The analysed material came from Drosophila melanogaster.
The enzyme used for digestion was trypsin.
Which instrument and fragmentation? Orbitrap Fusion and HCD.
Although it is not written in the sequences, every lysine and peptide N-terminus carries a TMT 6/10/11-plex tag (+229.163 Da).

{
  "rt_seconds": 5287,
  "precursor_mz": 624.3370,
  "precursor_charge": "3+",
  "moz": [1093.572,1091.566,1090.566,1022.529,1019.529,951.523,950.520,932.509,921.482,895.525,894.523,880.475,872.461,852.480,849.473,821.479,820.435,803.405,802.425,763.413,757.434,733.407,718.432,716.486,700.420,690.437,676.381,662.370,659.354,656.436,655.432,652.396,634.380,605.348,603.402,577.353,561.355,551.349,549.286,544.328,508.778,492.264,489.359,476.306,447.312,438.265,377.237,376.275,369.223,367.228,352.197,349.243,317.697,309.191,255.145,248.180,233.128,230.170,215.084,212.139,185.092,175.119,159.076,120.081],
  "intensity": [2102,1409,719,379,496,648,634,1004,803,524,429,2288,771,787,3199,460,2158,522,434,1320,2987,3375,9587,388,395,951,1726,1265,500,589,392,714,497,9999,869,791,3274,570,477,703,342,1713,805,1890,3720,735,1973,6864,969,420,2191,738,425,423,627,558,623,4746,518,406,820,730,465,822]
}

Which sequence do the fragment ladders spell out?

Given a precursor m/z of 624.3370 and a charge of 3+, the neutral mass equals 1869.989 Da.

The y-ion series, read from the C-terminus, with a start of 19.018 (water plus a proton):
y1 376.275: +357.257 = K(+229.16)
y2 447.312: +71.037 = A
y3 561.355: +114.043 = N
y4 676.381: +115.026 = D
y5 763.413: +87.032 = S
y6 820.435: +57.022 = G
y7 921.482: +101.047 = T
y8 1022.529: +101.047 = T
MH+ minus the last y ion: 848.47 = a gap, not read here

Starting from a proton (1.007), the b series reads from the N-terminus:
b1 377.237: +376.230 = F with the terminal +229.16
b2 476.306: +99.069 = V
b3 605.348: +129.042 = E
b4 718.432: +113.084 = L/I
b5 849.473: +131.041 = M
b6 950.520: +101.047 = T

The peptide assignment is FVELMTTGSDNAK, for which the calculated mass is 1869.991 Da. The steps do not tell L from I, so the letters chosen there are not shown by the ladders.

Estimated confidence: 99%
Annotation:
605.348 → b3
718.432 → b4
376.275 → y1
230.170 → whole tag
447.312 → y2
561.355 → y3
849.473 → b5
820.435 → y6
377.237 → b1
476.306 → b2
676.381 → y4
763.413 → y5
932.509 → b6-H2O
690.437 → a4
120.081 → imm(F)
921.482 → y7
577.353 → a3
349.243 → a1
544.328 → y3-NH3
951.523 → b6 13C
950.520 → b6
803.405 → y6-NH3
659.354 → y4-NH3
159.076 → internal-TG
821.479 → a5
802.425 → y6-H2O
700.420 → b4-H2O
1022.529 → y8